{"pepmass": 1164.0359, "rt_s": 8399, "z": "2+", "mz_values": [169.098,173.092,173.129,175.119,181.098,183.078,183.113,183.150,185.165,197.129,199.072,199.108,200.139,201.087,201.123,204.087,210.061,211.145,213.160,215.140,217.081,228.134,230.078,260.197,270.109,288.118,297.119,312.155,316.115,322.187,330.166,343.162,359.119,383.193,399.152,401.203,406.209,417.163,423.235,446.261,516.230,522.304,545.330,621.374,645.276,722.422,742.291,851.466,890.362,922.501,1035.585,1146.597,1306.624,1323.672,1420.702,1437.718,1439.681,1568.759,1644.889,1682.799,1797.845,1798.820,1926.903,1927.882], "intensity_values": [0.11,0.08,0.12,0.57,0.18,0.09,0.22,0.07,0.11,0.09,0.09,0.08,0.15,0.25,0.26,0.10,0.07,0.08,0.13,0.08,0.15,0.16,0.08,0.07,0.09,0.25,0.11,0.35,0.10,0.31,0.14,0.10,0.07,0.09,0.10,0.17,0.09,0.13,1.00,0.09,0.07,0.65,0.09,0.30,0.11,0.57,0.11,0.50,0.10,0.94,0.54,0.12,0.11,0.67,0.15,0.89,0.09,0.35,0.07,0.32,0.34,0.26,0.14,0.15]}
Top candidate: LSEAEDNMNC(cam)QLAETVVTFR
Chance of being right: 99%
Modifications: carbamidomethylation on C10; Calculated mass: 2326.0569 Da; Mass error: +0.1 ppm; Backbone bonds with an ion: 17 of 19; Precursor neutral mass: 2326.057 Da; Stretches of unproven order: L1-S2, C10-Q11
Matched peaks: 175.12: y_1; 322.19: y_2; 423.24: y_3; 522.30: y_4; 621.37: y_5; 722.42: y_6; 851.47: y_7; 922.50: y_8; 1035.59: y_9; 1323.67: y_11; 1437.72: y_12; 1568.76: y_13; 1682.80: y_14; 1797.85: y_15; 201.12: b_2; 330.17: b_3; 401.20: b_4; 645.28: b_6; 890.36: b_8; 406.21: y_3-NH3; 1420.70: y_12-NH3; 183.11: b_2-H2O; 312.16: b_3-H2O; 383.19: b_4-H2O; 742.29: b_7-NH3; 173.13: a_2; 173.09: internal-EA-CO; 183.08: internal-EA-H2O; 199.07: internal-SE-H2O; 201.09: internal-EA; 217.08: internal-SE; 230.08: internal-DN; 270.11: internal-SEA-H2O; 288.12: internal-SEA; 316.12: internal-AED; 359.12: internal-EDN; 417.16: internal-SEAE

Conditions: Species listed for the study: Caenorhabditis elegans and Homo sapiens. Digestion of the proteins employed trypsin. Recorded with HCD fragmentation (instrument: Q Exactive HF).